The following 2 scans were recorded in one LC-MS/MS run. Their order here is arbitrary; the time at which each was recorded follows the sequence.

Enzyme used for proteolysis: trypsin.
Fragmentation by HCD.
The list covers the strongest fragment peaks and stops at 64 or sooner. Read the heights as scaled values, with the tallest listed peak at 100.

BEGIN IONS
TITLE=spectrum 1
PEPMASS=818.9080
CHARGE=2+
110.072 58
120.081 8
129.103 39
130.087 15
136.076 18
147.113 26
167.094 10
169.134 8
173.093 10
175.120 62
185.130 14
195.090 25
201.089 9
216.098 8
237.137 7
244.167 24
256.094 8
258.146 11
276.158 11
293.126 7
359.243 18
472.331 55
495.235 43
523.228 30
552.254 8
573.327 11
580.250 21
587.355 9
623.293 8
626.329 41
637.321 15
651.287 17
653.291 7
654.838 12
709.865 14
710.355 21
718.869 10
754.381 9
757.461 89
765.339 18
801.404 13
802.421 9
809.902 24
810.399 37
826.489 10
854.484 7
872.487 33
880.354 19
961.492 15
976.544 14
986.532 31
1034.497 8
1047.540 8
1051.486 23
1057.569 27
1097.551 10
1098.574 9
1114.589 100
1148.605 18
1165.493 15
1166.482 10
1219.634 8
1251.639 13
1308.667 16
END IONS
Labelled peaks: immonium H 110.07 | internal GH-28 167.09 | a2 173.09 | y1 175.12 | internal IA 185.13 | internal GH 195.09 | b2 201.09 | y3 359.24 | y4 472.33 | a5 495.24 | b5 523.23 | a6 552.25 | b6 580.25 | y5 587.36 | a7 623.29 | y12(2+) 626.33 | b7 651.29 | y13(2+) 654.84 | y14-18(2+) 709.87 | y14-17(2+) 710.36 | y14(2+) 718.87 | y7 757.46 | parent-18(2+) 809.90 | parent-17(2+) 810.40 | y8-18 854.48 | y8 872.49 | b9 880.35 | y9 986.53 | y10 1057.57 | y11 1114.59 | b12 1165.49 | y12 1251.64 | y13 1308.67
Sequence: AEQGHGANN[Deamidated]GIDIAIR (near certain)
Recorded at 30.5 min

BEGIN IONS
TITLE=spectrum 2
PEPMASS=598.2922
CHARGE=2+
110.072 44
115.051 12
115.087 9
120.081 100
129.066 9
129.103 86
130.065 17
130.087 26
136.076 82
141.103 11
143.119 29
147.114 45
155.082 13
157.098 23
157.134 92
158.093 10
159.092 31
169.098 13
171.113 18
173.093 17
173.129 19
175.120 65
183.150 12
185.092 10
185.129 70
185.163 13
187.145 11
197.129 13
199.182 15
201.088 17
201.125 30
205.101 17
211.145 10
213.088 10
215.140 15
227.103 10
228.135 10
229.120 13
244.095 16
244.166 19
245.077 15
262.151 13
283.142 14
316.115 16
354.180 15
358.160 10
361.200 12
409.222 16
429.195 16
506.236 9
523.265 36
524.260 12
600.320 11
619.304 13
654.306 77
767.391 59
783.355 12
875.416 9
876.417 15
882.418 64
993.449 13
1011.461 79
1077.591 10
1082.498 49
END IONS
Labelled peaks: immonium F 120.08 | a2 157.13 | y1-17 158.09 | internal AE-28 173.09 | y1 175.12 | b2 185.13 | internal AE 201.09 | internal DI-28 201.13 | internal DI 229.12 | internal ED 245.08 | y2 262.15 | internal AED 316.12 | internal EDI 358.16 | y3 409.22 | y8(2+) 506.24 | y4 523.27 | y5 654.31 | y6 767.39 | y7 882.42 | y8-18 993.45 | y8 1011.46 | y9 1082.50
Sequence: LAEDIMNFSR (near certain)
Recorded at 47.2 min